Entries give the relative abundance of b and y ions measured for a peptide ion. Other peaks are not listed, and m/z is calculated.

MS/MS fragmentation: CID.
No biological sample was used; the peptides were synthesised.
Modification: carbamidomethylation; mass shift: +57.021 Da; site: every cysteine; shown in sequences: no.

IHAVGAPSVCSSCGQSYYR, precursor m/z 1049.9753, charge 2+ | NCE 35
1550.636/1.000[y13] 549.314/0.912[b6] 1267.483/0.391[y10] 993.433/0.376[y18^2+] 1678.695/0.319[y15] 832.468/0.316[b9] 1020.420/0.290[y8] 322.187/0.183[b3] 1107.452/0.183[y9] 421.256/0.171[b4]
588.278/0.139[y4] 773.358/0.133[y6] 775.822/0.125[y13^2+] 933.388/0.117[y7] 1366.551/0.089[y11] 992.498/0.089[b10] 478.277/0.086[b5] 716.336/0.086[y5] 1777.763/0.075[y16] 733.399/0.074[b8]
811.340/0.067[y14^2+] 1848.800/0.063[y17] 1621.673/0.063[y14] 692.311/0.056[b14^2+] 1511.673/0.056[b15] 1453.583/0.053[y12] 501.246/0.052[y3] 646.367/0.041[b7] 1326.593/0.040[b13] 881.388/0.030[b17^2+]
1079.530/0.024[b11] 1166.562/0.021[b12] 756.340/0.021[b15^2+] 1761.768/0.018[b17] 1383.614/0.015[b14] 727.295/0.014[y12^2+] 338.182/0.014[y2] 683.779/0.013[y11^2+] 663.800/0.012[b13^2+] 1598.705/0.012[b16]
496.753/0.010[b10^2+] 799.856/0.008[b16^2+] 554.230/0.008[y9^2+]

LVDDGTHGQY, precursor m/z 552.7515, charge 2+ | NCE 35
892.343/1.000[y8] 213.160/0.253[b2] 462.215/0.245[b9^2+] 923.422/0.239[b9] 662.289/0.113[y6] 777.316/0.109[y7] 182.081/0.077[y1] 443.214/0.073[b4] 328.187/0.062[b3] 991.412/0.042[y9]
738.342/0.039[b7] 504.220/0.038[y4] 496.209/0.028[y9^2+] 446.675/0.027[y8^2+] 605.268/0.020[y5] 795.363/0.018[b8] 601.283/0.013[b6] 367.161/0.013[y3] 310.140/0.009[y2] 500.235/0.009[b5]
389.162/0.006[y7^2+] 398.185/0.005[b8^2+] 303.138/0.001[y5^2+]

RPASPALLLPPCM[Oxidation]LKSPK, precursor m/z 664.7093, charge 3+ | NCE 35
537.278/1.000[y9^2+] 919.572/0.541[b9] 1073.548/0.520[y9] 806.488/0.344[b8] 403.748/0.326[b8^2+] 693.404/0.187[b7] 460.290/0.169[b9^2+] 976.495/0.086[y8] 918.510/0.070[y17^2+] 637.358/0.059[b12^2+]
580.320/0.057[b6] 874.981/0.051[b16^2+] 650.362/0.051[y11^2+] 593.820/0.041[y10^2+] 347.206/0.039[b7^2+] 831.465/0.026[b15^2+] 331.198/0.025[y3] 244.166/0.021[y2] 572.377/0.021[y5] 508.816/0.019[b10^2+]
1186.632/0.015[y10] 488.751/0.014[y8^2+] 710.876/0.013[b13^2+] 767.418/0.012[b14^2+] 879.443/0.012[y7] 719.412/0.011[y6] 440.225/0.011[y7^2+] 923.508/0.010[b17^2+] 254.161/0.010[b2] 834.465/0.009[y15^2+]
412.230/0.008[b4] 557.343/0.008[b11^2+] 325.198/0.008[b3] 869.983/0.006[y16^2+] 459.293/0.006[y4] 1016.625/0.005[b10] 255.145/0.005[b5^2+] 360.210/0.003[y6^2+] 230.150/0.002[y4^2+] 1299.716/0.002[y11]
290.664/0.002[b6^2+] 1533.828/0.001[b14]

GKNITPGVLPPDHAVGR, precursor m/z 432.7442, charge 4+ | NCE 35
405.560/1.000[y12^3+] 424.722/0.859[y8^2+] 481.264/0.218[y9^2+] 514.298/0.200[b5] 607.836/0.187[y12^2+] 384.224/0.139[b8^2+] 257.653/0.120[b5^2+] 283.484/0.114[y8^3+] 440.766/0.105[b9^2+] 321.179/0.101[y9^3+]
413.251/0.067[b4] 559.309/0.061[y11^2+] 767.441/0.055[b8] 376.196/0.036[y7^2+] 530.799/0.033[y10^2+] 334.690/0.019[b7^2+] 518.619/0.019[b16^3+] 306.179/0.018[b6^2+] 354.201/0.013[y10^3+] 489.293/0.013[b10^2+]
270.156/0.013[y5^2+] 300.167/0.012[b3] 373.209/0.012[y11^3+] 539.305/0.012[y5] 668.373/0.011[b7] 402.246/0.011[y4] 880.525/0.011[b9] 439.242/0.010[y13^3+] 186.124/0.010[b2] 327.670/0.009[y6^2+]
175.119/0.008[y1] 331.209/0.007[y3] 751.385/0.007[y7] 466.589/0.007[b14^3+] 499.612/0.007[b15^3+] 654.332/0.006[y6] 663.862/0.006[b13^2+] 232.140/0.005[y2] 251.133/0.005[y7^3+] 218.782/0.004[y6^3+]
442.910/0.004[b13^3+] 848.437/0.004[y8] 207.129/0.003[b4^2+] 166.108/0.003[y3^2+] 557.649/0.003[y16^3+] 699.380/0.003[b14^2+] 611.351/0.002[b6] 180.440/0.002[y5^3+] 748.915/0.001[b15^2+] 595.332/0.001[b12^2+]
658.359/0.001[y13^2+]

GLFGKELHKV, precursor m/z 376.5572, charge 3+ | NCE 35
479.279/1.000[y8^2+] 405.745/0.114[y7^2+] 171.113/0.059[b2] 248.666/0.055[y4^2+] 632.340/0.019[b6] 383.240/0.012[y3] 505.793/0.011[b9^2+] 318.181/0.009[b3] 246.181/0.009[y2] 496.324/0.005[y4]
192.124/0.004[y3^2+] 625.367/0.004[y5] 441.745/0.003[b8^2+] 503.298/0.002[b5] 535.821/0.001[y9^2+] 313.187/0.001[y5^2+] 316.674/0.001[b6^2+] 745.424/0.001[b7] 118.086/0.001[y1] 882.483/0.001[b8]
252.152/0.001[b5^2+] 810.483/0.001[y7] 753.462/0.001[y6]

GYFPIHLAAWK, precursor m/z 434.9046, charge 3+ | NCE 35
541.811/1.000[y9^2+] 468.277/0.201[y8^2+] 221.092/0.090[b2] 368.160/0.045[b3] 485.761/0.011[b9^2+] 419.750/0.010[y7^2+] 414.724/0.006[b7^2+] 404.229/0.006[y3] 578.297/0.005[b5] 588.350/0.005[y5]
363.208/0.004[y6^2+] 475.266/0.004[y4] 623.343/0.003[y10^2+] 450.242/0.003[b8^2+] 358.182/0.002[b6^2+] 578.801/0.002[b10^2+] 465.213/0.002[b4] 725.409/0.002[y6] 333.192/0.002[y2] 147.113/0.001[y1]
159.094/0.001[immonium W] 238.137/0.001[y4^2+] 167.100/0.001[y2^2+] 970.515/0.001[b9] 715.356/0.001[b6]

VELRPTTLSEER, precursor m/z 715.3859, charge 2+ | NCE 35
601.330/1.000[y10^2+] 498.303/0.286[b4] 932.468/0.210[y8] 1126.610/0.156[b10] 304.162/0.106[y2] 1255.653/0.081[b11] 910.536/0.025[b8] 499.287/0.024[b9^2+] 544.788/0.021[y9^2+] 665.852/0.021[y11^2+]
997.568/0.020[b9] 520.236/0.013[y4] 466.738/0.013[y8^2+] 734.368/0.012[y6] 229.118/0.012[b2] 342.202/0.011[b3] 835.416/0.009[y7] 633.320/0.009[y5] 696.404/0.008[b6] 399.229/0.008[b7^2+]
797.452/0.007[b7] 628.330/0.005[b11^2+] 433.204/0.005[y3] 595.356/0.004[b5] 418.211/0.002[y7^2+] 1088.569/0.001[y9] 1201.654/0.001[y10]

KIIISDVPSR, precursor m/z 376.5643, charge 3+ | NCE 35
359.204/1.000[y3] 670.413/0.436[b6] 180.106/0.311[y3^2+] 385.245/0.288[b7^2+] 769.482/0.144[b7] 500.295/0.104[y9^2+] 468.354/0.064[b4] 355.270/0.049[b3] 229.640/0.049[y4^2+] 330.669/0.043[y6^2+]
443.753/0.042[y8^2+] 335.710/0.040[b6^2+] 175.119/0.038[y1] 555.386/0.037[b5] 287.153/0.028[y5^2+] 573.299/0.028[y5] 458.272/0.028[y4] 477.287/0.023[b9^2+] 387.211/0.021[y7^2+] 242.186/0.014[b2]
278.197/0.012[b5^2+] 433.771/0.012[b8^2+] 660.331/0.004[y6] 178.139/0.001[b3^2+]

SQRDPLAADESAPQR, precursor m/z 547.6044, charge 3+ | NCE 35
400.230/1.000[y3] 621.291/0.785[b12^2+] 558.299/0.556[y5] 471.267/0.404[y4] 477.736/0.393[b9^2+] 585.773/0.294[b11^2+] 401.688/0.236[y7^2+] 420.222/0.229[b8^2+] 687.342/0.204[y6] 802.369/0.196[y7]
384.704/0.177[b7^2+] 768.400/0.175[b7] 472.725/0.137[y9^2+] 697.363/0.111[b6] 873.406/0.102[y8] 839.437/0.101[b8] 437.207/0.096[y8^2+] 733.847/0.083[b14^2+] 349.185/0.065[b6^2+] 529.267/0.061[y10^2+]
669.818/0.046[b13^2+] 487.226/0.040[b4] 200.619/0.039[y3^2+] 713.358/0.037[y13^2+] 577.794/0.036[y11^2+] 954.464/0.031[b9] 944.443/0.028[y9] 303.178/0.021[y2] 175.119/0.020[y1] 372.199/0.016[b3]
542.257/0.015[b10^2+] 344.175/0.013[y6^2+] 1241.576/0.013[b12] 584.279/0.009[b5] 216.098/0.008[b2] 292.643/0.005[b5^2+] 1170.539/0.003[b11] 279.653/0.003[y5^2+] 236.137/0.002[y4^2+] 1083.506/0.002[b10]
777.387/0.002[y14^2+] 244.117/0.001[b4^2+]

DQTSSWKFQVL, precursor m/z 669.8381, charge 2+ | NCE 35
604.291/1.000[b10^2+] 1108.506/0.290[b9] 554.757/0.178[b9^2+] 634.392/0.141[y5] 1095.583/0.093[y9] 994.536/0.086[y8] 705.284/0.085[b6] 820.472/0.080[y6] 907.504/0.076[y7] 231.170/0.076[y2]
833.379/0.069[b7] 980.447/0.068[b8] 506.297/0.051[y4] 244.093/0.046[b2] 345.140/0.027[b3] 612.325/0.026[y10^2+] 519.205/0.019[b5] 1207.574/0.018[b10] 359.229/0.018[y3] 490.727/0.017[b8^2+]
432.173/0.013[b4] 454.255/0.013[y7^2+] 417.193/0.002[b7^2+] 1223.642/0.001[y10]

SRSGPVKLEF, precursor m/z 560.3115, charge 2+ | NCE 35
477.772/1.000[b9^2+] 712.410/0.607[b7] 413.251/0.566[b8^2+] 584.315/0.543[b6] 825.494/0.390[b8] 243.127/0.200[b5^2+] 536.308/0.163[y4] 356.709/0.049[b7^2+] 244.140/0.048[b2] 408.213/0.047[y3]
876.483/0.040[y8] 388.194/0.039[b4] 295.129/0.035[y2] 485.247/0.023[b5] 166.086/0.020[y1] 789.451/0.013[y7] 732.429/0.013[y6] 331.172/0.012[b3] 954.537/0.012[b9] 366.718/0.005[y6^2+]
635.376/0.004[y5] 292.661/0.002[b6^2+] 318.192/0.001[y5^2+]

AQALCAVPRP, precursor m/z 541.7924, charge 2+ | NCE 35
369.224/1.000[y3] 714.360/0.705[b7] 484.261/0.363[b9^2+] 883.482/0.320[y8] 699.361/0.311[y6] 468.293/0.171[y4] 812.445/0.155[y7] 506.274/0.146[y9^2+] 271.140/0.136[b3] 615.292/0.112[b6]
384.224/0.097[b4] 200.103/0.093[b2] 442.245/0.078[y8^2+] 967.514/0.072[b9] 272.172/0.065[y2] 811.413/0.038[b8] 350.184/0.018[y6^2+] 406.726/0.014[y7^2+] 270.169/0.011[y5^2+] 544.255/0.002[b5]
1011.540/0.002[y9]

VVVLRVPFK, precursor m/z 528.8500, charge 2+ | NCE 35
858.556/1.000[y7] 429.782/0.703[y7^2+] 759.488/0.393[y6] 666.466/0.373[b6] 910.587/0.337[b8] 479.316/0.276[y8^2+] 391.234/0.267[y3] 199.144/0.229[b2] 646.404/0.169[y5] 567.398/0.154[b5]
490.302/0.108[y4] 298.213/0.080[b3] 294.181/0.051[y2] 957.624/0.045[y8] 763.519/0.030[b7] 380.247/0.030[y6^2+] 411.297/0.019[b4] 382.263/0.017[b7^2+] 455.797/0.008[b8^2+] 333.737/0.007[b6^2+]
284.202/0.005[b5^2+]